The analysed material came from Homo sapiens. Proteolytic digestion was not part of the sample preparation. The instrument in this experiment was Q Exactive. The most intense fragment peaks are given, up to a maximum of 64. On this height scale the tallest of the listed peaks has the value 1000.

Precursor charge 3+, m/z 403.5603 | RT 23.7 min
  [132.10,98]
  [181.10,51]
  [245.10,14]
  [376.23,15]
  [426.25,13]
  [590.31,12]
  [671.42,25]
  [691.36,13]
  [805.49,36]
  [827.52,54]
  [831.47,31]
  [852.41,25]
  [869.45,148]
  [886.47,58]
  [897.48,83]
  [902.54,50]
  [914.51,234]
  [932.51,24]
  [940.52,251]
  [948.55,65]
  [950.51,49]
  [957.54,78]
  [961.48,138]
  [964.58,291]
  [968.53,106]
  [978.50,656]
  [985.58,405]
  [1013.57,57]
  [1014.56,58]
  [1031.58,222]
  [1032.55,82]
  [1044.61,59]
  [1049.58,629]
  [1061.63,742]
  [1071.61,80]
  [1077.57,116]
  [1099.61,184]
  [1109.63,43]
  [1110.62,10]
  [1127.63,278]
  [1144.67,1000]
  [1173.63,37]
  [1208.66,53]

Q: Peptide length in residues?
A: 10 amino acid residues.

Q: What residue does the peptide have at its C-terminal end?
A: Leucine or isoleucine (L/I)

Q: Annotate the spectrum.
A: 132.10 (y1 +L), 671.42 (y6), 827.52 (y7 +R), 964.58 (y8 +H), 1061.63 (y9 +P), 245.10 (b2 +M[+15.9949]P), 978.50 (b8), 1077.57 (b9 +V), 1044.61 (y9-NH3), 181.10 (b2-CH4SO), 914.51 (b8-CH4SO), 961.48 (b8-NH3), 1013.57 (b9-CH4SO), 950.51 (a8), 1049.58 (a9), 1208.66 (precursor)

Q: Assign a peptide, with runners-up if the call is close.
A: M[+15.9949]PHRGRLNVL
Probability correct: 99%